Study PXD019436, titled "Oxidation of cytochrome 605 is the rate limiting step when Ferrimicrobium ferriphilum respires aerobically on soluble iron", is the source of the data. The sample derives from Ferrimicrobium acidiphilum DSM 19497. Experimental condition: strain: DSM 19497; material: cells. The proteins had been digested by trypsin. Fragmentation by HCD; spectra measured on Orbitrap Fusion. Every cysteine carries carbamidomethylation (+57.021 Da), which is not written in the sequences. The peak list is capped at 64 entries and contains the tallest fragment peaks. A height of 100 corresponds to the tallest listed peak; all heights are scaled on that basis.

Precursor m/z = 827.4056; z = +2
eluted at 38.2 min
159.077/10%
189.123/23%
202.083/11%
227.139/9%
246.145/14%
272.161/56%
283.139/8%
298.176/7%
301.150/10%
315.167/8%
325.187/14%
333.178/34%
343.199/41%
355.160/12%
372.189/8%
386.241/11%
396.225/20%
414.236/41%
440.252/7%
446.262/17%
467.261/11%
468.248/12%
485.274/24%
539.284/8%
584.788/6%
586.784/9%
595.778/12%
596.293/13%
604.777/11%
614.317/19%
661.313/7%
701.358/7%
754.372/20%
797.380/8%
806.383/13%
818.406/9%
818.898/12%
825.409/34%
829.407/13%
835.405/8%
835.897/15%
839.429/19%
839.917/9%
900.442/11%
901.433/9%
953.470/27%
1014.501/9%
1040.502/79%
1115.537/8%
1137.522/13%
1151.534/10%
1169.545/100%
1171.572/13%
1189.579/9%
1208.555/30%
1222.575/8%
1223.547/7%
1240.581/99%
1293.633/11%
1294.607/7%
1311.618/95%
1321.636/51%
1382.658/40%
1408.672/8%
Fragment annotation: nothing assigned
Rank 1: none found